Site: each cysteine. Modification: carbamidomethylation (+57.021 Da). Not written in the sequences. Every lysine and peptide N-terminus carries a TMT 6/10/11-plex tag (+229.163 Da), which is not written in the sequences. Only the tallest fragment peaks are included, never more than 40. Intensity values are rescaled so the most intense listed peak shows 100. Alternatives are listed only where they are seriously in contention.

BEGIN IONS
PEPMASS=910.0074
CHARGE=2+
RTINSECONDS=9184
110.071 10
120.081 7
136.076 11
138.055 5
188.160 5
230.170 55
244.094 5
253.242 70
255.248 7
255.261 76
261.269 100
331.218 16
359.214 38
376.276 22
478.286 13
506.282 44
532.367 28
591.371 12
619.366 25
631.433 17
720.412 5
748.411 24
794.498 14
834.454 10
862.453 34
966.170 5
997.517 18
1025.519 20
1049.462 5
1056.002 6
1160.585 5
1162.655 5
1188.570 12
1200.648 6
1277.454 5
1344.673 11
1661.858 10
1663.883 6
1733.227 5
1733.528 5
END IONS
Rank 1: EFIENYYVGVK (99%)
Molecular formula: C81[13C]8H133N15[15N]2O23
Calculated mass: 1817.9969 Da
Error: +1.8 ppm
Matched intensity: 58%
Bonds covered: 10 of 10
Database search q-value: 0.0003
From protein: NADH dehydrogenase [ubiquinone] 1 alpha subcomplex subunit 2 (MGAL_10B011234, A0A8B6D4K7)
Protein positions: 32-42
Neutral mass: 1818.000 Da
Ions assigned: 376.276 y1, 532.367 y3, 631.433 y4, 794.498 y5, 1200.648 y8, 359.214 b1, 506.282 b2, 619.366 b3, 748.411 b4, 862.453 b5, 1025.519 b6, 1188.570 b7, 1344.673 b9, 331.218 a1, 478.286 a2, 591.371 a3, 720.412 a4, 834.454 a5, 997.517 a6, 1160.585 a7, 244.094 int EN, 120.081 immonium F, 136.076 immonium Y, 230.170 whole tag

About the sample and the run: The sample was taken from Mytilus galloprovincialis. Conditions of this sample: run type: fraction series; material: gills; mixed conditions: control, solvent control (acetone) and TDCPP 10 µg/L at 7 and 28 days; extract: high pH reversed-phase peptide fraction; fraction: fraction 5. Proteins were proteolysed with trypsin. Instrument of acquisition: LTQ Orbitrap Elite.